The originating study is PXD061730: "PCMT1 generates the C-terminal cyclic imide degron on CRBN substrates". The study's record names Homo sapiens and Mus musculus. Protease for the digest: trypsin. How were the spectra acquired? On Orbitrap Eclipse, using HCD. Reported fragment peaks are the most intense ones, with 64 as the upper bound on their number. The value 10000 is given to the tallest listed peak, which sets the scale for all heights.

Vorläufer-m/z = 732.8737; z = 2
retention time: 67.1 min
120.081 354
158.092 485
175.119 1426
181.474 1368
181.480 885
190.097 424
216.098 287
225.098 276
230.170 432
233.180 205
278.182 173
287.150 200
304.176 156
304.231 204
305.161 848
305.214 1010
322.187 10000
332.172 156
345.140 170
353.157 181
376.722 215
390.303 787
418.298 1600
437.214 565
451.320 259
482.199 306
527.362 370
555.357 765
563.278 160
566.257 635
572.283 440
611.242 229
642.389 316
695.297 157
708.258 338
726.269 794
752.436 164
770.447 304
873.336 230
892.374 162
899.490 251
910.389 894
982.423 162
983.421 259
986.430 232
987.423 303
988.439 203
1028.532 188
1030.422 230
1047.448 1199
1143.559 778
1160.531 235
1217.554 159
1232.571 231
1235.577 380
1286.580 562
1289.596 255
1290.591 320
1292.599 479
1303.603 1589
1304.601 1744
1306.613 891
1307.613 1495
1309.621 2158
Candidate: [TMTpro]-LHSQEEDFR
Probability: 99%
Formula: C57[13C]7H98N16[15N]2O21
Error: -0.1 ppm
Backbone bonds with an ion: 8 of 8
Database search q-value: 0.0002
Residues the ladder does not order: none
Ions assigned:
322.187: y2
418.298: b1
175.119: y1
1047.448: y8
305.214: tag ion
910.389: y7
305.161: y2-17
390.303: a1
1143.559: b7
555.357: b2
566.257: y4
437.214: y3
158.092: y1-17
572.283: b7^2
527.362: a2
120.081: imm. F
642.389: b3
482.199: HSQE internal
770.447: b4
216.098: SQ internal
225.098: HS internal
899.490: b5
1030.422: y8-17
376.722: b4-18^2
1028.532: b6
353.157: HSQ internal
345.140: SQE internal
752.436: b4-18
892.374: y7-18
563.278: b7-18^2
695.297: y5
304.176: y2-18